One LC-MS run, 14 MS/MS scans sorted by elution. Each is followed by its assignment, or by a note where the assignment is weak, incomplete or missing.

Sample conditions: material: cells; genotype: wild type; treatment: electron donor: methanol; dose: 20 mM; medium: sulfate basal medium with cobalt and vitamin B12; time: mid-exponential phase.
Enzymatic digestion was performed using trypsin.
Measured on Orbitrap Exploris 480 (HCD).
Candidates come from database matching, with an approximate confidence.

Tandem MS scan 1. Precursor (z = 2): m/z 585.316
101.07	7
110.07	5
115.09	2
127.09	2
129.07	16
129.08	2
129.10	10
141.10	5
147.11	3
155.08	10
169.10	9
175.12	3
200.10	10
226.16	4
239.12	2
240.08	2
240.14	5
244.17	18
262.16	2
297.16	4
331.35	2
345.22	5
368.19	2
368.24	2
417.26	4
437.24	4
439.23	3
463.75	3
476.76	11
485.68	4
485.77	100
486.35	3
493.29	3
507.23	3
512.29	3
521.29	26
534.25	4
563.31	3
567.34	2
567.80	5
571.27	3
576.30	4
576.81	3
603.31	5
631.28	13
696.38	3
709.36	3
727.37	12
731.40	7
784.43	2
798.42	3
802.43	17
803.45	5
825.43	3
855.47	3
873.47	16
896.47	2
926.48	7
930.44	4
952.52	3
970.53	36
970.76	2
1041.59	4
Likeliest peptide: none found
Measured neutral mass: 1168.617 Da

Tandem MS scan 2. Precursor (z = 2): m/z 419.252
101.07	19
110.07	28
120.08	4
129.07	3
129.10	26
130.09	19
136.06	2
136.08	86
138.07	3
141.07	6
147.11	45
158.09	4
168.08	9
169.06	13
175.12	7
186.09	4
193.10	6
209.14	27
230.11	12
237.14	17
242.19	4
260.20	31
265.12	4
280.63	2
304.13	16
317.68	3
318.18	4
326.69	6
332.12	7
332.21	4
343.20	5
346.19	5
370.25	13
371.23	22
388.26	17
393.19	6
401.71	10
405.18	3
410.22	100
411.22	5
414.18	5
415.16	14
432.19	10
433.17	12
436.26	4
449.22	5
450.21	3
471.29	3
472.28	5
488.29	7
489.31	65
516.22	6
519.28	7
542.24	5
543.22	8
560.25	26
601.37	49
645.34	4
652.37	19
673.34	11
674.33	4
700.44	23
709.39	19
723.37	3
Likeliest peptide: HVLLAER - 0.75
Measured neutral mass: 836.489 Da
Identified fragments:
immonium H	110.07
y1-NH3	158.09
y1	175.12
a2	209.14
b2	237.14
b3-H2O	332.21
y4	488.29
y5	601.37
y6	700.44
Apparently also in the isolation window: QGYTQLK (2+, m/z 419.23): y1 147.11, b2 186.09, y2 260.20, y3 388.26, y4 489.31, y5 652.37, y6 709.39

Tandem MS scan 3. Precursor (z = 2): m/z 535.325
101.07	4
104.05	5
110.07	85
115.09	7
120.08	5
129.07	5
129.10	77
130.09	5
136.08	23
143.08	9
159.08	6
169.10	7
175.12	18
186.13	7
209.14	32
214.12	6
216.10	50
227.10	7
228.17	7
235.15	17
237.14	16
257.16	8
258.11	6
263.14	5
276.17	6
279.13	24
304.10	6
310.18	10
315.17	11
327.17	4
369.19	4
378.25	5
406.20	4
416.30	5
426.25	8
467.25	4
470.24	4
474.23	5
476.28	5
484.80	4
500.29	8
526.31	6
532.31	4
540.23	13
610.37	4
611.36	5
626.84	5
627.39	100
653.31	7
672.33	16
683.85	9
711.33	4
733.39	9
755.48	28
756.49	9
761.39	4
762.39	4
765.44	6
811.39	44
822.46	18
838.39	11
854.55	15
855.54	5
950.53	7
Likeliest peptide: TNVKPIIER - 0.85
Matched intensity: 26%
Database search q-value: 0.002
Measured neutral mass: 1068.635 Da
Identified fragments:
y1	175.12
b2	216.10
b3	315.17
y6^2	378.25
y8^2	484.80
y5	627.39
y6	755.48
y7	854.55
Apparently also in the isolation window: HVDGMLQGHPDRLK (3+, m/z 534.95): b2 237.14, y3 416.30, b5 540.23, y6 765.44, y7 822.46, b8 838.39, y8 950.53

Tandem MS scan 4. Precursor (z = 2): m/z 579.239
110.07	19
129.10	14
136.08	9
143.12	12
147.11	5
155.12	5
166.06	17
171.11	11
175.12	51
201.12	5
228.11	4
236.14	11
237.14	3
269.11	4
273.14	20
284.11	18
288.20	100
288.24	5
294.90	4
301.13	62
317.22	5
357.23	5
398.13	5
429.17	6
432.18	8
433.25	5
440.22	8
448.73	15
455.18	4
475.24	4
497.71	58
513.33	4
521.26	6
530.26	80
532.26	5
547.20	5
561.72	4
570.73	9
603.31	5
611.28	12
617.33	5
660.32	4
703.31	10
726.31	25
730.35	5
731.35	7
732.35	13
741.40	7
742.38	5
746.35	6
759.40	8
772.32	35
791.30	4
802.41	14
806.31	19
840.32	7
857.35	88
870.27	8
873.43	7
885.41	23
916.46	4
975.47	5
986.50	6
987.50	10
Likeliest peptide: no confident match
Measured neutral mass: 1156.463 Da

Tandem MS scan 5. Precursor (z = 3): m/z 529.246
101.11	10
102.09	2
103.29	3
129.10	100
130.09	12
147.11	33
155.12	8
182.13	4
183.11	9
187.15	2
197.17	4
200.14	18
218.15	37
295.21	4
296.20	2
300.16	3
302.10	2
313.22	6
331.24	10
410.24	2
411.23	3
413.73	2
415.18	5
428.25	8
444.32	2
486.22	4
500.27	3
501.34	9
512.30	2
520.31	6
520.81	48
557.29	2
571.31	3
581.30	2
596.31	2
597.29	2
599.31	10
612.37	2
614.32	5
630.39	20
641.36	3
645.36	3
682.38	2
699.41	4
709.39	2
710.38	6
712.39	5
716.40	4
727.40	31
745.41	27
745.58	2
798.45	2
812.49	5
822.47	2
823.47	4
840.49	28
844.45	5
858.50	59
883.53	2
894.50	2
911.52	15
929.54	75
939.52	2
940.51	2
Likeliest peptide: none found
Measured neutral mass: 1584.716 Da
Several fragments fit a peptide of similar m/z: KALDEGLIAK (2+, m/z 529.32): y1 147.11, b2 200.14, y2 218.15, b3 313.22, y3 331.24, b4 428.25, b5 557.29, b6 614.32, y6 630.39, b7 727.40, y7 745.41, b8 840.49, y8 858.50, b9 911.52, y9 929.54

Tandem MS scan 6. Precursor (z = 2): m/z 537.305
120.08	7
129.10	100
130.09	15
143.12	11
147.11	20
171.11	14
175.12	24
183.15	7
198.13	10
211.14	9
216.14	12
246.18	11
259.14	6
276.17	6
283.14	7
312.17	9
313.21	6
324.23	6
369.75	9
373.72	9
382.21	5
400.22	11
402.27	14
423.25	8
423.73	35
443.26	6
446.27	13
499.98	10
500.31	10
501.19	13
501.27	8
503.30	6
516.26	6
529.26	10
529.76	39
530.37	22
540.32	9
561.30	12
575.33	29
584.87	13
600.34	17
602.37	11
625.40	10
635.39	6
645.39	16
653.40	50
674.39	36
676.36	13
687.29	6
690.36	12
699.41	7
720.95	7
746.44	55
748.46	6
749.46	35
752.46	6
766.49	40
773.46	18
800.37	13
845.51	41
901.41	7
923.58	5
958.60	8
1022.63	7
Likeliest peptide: VSGGVSILADR - 0.65
Measured neutral mass: 1072.595 Da
Identified fragments:
y1	175.12
a3	216.14
b4-H2O	283.14
b5-H2O	382.21
b5	400.22
b7	600.34
y6	674.39
y7	773.46

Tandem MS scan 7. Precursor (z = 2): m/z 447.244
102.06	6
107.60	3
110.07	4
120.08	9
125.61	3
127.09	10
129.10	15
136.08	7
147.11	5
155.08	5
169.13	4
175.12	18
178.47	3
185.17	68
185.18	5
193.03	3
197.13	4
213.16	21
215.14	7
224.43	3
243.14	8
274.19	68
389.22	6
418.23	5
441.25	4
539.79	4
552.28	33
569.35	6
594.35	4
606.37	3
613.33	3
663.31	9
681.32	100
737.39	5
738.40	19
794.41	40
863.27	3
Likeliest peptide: LVEETFR - 0.35
Measured neutral mass: 892.473 Da
Identified fragments:
immonium E	102.06
immonium F	120.08
y1	175.12
a2	185.17
b2	213.16
y4	552.28
y5-H2O	663.31
y5	681.32

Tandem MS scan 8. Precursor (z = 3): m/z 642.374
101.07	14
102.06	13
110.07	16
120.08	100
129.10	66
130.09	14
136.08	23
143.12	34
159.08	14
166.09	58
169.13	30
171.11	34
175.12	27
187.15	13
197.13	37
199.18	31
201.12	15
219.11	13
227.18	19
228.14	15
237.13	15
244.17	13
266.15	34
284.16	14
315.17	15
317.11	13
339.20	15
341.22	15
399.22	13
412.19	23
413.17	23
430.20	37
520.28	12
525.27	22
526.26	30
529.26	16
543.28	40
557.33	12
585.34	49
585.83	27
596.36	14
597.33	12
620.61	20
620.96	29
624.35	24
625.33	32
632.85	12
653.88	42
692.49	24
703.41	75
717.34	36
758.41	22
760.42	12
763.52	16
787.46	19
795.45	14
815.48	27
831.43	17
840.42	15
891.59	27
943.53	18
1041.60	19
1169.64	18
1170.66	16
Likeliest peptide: not identified
Measured neutral mass: 1924.100 Da

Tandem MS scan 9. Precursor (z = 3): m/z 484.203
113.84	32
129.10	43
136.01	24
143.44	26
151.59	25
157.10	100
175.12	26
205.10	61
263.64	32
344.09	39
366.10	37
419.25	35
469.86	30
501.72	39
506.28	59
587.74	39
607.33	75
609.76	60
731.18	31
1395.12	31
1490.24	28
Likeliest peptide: no confident match
Measured neutral mass: 1449.587 Da

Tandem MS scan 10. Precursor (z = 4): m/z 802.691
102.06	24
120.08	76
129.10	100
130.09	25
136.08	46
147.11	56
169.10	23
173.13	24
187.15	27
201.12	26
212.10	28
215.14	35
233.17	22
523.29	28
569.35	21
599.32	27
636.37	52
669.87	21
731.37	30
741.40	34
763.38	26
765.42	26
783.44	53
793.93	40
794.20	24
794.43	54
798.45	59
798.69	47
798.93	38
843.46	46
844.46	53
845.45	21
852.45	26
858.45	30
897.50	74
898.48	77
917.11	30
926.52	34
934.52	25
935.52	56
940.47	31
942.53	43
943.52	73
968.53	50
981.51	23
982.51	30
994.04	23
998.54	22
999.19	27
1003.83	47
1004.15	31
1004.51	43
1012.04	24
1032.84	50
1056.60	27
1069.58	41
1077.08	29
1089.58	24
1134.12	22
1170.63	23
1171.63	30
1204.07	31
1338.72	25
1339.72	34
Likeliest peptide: unassigned
Measured neutral mass: 3206.735 Da

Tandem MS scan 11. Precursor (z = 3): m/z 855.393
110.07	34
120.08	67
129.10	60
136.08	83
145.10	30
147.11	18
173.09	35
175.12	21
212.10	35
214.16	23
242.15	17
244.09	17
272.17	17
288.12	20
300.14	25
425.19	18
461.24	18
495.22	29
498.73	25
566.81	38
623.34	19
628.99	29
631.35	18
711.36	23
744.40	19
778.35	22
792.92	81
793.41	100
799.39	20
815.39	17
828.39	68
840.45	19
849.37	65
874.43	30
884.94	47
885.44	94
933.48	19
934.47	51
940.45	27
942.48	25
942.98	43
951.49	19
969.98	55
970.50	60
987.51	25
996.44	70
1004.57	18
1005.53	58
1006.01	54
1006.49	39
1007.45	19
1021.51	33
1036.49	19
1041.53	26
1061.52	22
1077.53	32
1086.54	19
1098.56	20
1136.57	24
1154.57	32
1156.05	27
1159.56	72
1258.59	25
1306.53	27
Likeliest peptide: HDELPEGAFYM(ox)VGDINEAVENAK - 0.98
Matched intensity: 39%
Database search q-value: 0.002
Measured neutral mass: 2563.157 Da
Identified fragments:
immonium H	110.07
immonium F	120.08
y1-H2O	129.10
immonium Y	136.08
y1	147.11
b8^2	425.19
y4	461.24
b4	495.22
b9^2	498.73
y6	631.35
b7	778.35
b8	849.37
y8	874.43
y16-H2O^2	884.94
y16-H2O^2 13C	885.44
y9-NH3	970.50
y9	987.51
b9	996.44
y11	1159.56
b11	1306.53

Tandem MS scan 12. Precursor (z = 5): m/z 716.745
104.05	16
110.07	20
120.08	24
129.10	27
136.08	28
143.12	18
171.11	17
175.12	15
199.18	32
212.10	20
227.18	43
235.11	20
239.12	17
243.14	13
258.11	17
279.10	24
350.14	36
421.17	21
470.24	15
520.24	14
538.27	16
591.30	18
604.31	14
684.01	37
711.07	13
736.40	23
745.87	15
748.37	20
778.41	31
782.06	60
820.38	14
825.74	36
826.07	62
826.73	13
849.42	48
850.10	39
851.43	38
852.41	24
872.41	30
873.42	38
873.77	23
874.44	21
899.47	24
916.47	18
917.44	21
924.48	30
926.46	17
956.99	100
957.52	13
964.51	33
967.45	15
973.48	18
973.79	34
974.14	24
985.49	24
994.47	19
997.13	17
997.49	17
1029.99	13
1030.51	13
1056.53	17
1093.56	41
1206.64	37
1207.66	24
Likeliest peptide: YDAAVAAGDEAAMTALAHEQASLEHALGYNPEHR - 0.90
Matched intensity: 38%
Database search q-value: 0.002
Measured neutral mass: 3578.689 Da
Identified fragments:
immonium M	104.05
immonium H	110.07
immonium Y	136.08
y1	175.12
int. DAA	258.11
b2	279.10
b3	350.14
b4	421.17
b5	520.24
y4	538.27
y20^3	748.37
y21^3	782.06
y22^3	825.74
y22^3 13C	826.07
y23^3	849.42
y15-H2O^2	852.41
y7	872.41
y16-NH3^2	917.44
y27^3	973.48
y8	985.49
y17^2	994.47
y28^3	997.13
y18^2	1029.99
y9	1056.53

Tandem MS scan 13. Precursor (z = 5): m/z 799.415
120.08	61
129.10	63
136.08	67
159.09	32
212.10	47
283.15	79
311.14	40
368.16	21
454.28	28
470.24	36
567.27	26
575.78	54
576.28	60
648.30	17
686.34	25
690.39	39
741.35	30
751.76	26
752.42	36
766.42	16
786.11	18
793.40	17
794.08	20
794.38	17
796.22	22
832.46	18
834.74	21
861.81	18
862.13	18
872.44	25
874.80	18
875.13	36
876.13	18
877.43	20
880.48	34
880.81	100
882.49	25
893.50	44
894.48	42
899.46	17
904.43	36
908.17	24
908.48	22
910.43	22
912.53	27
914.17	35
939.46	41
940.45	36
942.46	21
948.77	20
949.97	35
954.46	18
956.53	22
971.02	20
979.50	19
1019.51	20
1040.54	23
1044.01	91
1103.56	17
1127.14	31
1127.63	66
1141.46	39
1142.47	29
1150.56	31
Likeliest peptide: no confident match
Measured neutral mass: 3992.039 Da

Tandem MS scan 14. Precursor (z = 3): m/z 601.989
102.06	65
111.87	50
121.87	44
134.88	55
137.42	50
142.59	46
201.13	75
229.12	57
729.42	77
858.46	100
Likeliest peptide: DLEAFASVLEGSPDLLK - 0.60
Measured neutral mass: 1802.945 Da
Identified fragments:
immonium E	102.06
a2	201.13
b2	229.12
y7	729.42
y8	858.46